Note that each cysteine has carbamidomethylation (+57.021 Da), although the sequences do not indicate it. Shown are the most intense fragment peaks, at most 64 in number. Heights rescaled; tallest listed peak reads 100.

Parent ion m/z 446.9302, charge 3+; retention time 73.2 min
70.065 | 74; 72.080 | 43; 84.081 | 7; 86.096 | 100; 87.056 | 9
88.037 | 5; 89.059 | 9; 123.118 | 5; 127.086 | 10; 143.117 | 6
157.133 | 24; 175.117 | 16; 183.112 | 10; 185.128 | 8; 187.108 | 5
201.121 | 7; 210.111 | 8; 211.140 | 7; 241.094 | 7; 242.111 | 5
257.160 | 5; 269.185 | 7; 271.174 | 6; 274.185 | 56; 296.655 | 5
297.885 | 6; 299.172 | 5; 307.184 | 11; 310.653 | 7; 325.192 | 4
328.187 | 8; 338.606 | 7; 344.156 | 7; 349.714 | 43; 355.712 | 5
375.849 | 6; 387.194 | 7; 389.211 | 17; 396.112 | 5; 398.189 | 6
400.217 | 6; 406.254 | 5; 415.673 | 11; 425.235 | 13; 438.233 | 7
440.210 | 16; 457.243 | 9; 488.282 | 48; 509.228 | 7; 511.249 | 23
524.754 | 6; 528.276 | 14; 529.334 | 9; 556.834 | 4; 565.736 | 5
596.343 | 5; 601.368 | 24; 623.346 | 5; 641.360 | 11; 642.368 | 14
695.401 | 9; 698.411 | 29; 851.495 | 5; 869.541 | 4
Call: AIDK[Carbamyl]GLPLVDVR
Est. probability: 75%
Alternatives: [Carbamyl]-AIDKGLPLVDVR (confidence 10%)
Observed mass: 1337.769 Da
Fragment annotation, assuming the first: 70.065 is imm(P), 72.080 is imm(V), 86.096 is imm(L/I), 157.133 is a2, 175.117 is y1, 185.128 is b2, 257.160 is y2-NH3, 274.185 is y2, 328.187 is internal LVD, 344.156 is internal DK[Carbamyl]G, 349.714 is y6++, 389.211 is y3, 400.217 is internal IDK[Carbamyl], 406.254 is y7++, 425.235 is internal PLVD, 488.282 is y4, 511.249 is b5-NH3, 528.276 is b5, 601.368 is y5, 623.346 is b6-H2O, 641.360 is b6, 698.411 is y6, 851.495 is b8

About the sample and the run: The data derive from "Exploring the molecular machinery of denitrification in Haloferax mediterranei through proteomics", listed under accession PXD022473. organism=Haloferax mediterranei ATCC 33500. Conditions of this sample: strain: R-4 (ATCC 33500); material: membrane fraction (detergent micelles); genotype: wild type; treatment: anaerobic with 50 mM nitrate (denitrifying); time: 6 days anaerobic incubation; medium: 20% salt water with 0.5% yeast extract; extract: Triton X-100 solubilised membrane proteins; method: reversed-phase peptide LC, positive ESI QTOF, Auto MS/MS. Enzyme: trypsin. Peptide fragmentation: CID.